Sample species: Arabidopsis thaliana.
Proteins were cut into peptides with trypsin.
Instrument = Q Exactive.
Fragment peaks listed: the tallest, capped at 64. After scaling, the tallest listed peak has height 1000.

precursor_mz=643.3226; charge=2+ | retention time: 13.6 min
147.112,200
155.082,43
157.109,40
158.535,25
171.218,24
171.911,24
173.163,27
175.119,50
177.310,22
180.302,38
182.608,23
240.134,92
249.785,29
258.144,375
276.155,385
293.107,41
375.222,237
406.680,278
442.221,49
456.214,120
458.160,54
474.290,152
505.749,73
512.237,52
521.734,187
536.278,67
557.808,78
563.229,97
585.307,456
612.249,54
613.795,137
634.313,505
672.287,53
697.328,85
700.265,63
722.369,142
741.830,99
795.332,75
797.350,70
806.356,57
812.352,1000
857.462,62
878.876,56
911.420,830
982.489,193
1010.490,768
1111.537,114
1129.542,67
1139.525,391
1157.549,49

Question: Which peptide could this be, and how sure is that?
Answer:
* RPEEANDVVEK [0.99]

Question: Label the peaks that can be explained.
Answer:
y1 147.112
y2-18 258.144
y2 276.155
y3 375.222
b7(2+) 406.680
b8(2+) 456.214
y4 474.290
b9(2+) 505.749
parent-18(2+) 634.313
b6 697.328
b7-17 795.332
b7 812.352
b8 911.420
a9 982.489
b9 1010.490
y10-18 1111.537
y10 1129.542
b10 1139.525

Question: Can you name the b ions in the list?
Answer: b6, b7, b8, b9 and b10.

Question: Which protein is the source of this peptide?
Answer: Uncharacterized protein AT4g28820 (F16A16.70, Q9SVU9), residues 90 to 100; number of other genes with the same peptide: 5.